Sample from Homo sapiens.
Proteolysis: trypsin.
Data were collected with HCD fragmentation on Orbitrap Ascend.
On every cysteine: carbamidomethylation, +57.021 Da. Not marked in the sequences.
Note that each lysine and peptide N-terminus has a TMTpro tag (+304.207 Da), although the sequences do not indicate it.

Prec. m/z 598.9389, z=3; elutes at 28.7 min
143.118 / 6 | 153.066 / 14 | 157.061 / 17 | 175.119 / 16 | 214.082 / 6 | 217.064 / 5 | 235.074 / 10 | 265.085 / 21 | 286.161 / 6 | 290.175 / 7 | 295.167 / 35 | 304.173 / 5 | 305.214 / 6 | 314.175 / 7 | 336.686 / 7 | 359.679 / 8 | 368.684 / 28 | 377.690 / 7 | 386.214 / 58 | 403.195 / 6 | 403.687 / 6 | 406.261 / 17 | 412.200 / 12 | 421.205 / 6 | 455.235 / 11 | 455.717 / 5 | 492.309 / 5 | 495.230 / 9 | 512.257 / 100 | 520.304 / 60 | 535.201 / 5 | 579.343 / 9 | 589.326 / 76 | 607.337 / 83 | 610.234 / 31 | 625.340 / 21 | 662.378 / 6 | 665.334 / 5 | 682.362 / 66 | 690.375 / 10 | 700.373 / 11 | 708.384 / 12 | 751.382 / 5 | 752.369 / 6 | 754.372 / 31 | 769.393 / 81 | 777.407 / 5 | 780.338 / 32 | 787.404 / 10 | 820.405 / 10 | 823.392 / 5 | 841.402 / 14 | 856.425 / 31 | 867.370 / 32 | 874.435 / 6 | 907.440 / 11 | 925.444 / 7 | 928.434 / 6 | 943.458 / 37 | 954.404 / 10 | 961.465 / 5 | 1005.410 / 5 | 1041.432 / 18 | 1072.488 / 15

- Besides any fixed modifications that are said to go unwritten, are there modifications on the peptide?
  Yes, the peptide has oxidation on M4 and phosphorylation on S11.

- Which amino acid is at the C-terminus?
  Arginine (R).

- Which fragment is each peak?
  y1 = 175.119, int(SM[+15.9949]-H2O) = 217.064, int(SM[+15.9949]) = 235.074, intact tag = 305.214, y3 = 386.214, b1 = 406.261, y4-H3PO4 = 455.235, a2 = 492.309, y5-H3PO4 = 512.257, b2 = 520.304, y4-H2O = 535.201, a3 = 579.343, b3-H2O = 589.326, b3 = 607.337, y5 = 610.234, y6-H3PO4 = 625.340, y7-H3PO4 = 682.362, b4-CH4SO = 690.375, b4 = 754.372, y8-H3PO4 = 769.393, b5-CH4SO = 777.407, y7 = 780.338, b5-H2O = 823.392, b5 = 841.402, y9-H3PO4 = 856.425, y8 = 867.370, b6 = 928.434, y10-H3PO4 = 943.458, y9 = 954.404, y10 = 1041.432, b8 = 1072.488

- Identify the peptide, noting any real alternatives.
  TNSM[+15.9949]SSSGLGS[+79.9663]PNR
Match confidence: 99%

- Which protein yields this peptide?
  CCR4-NOT transcription complex subunit 2 (CNOT2, Q9NZN8), residues 155 to 168.

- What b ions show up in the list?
  b1, b2, b3, b4, b5, b6 and b8.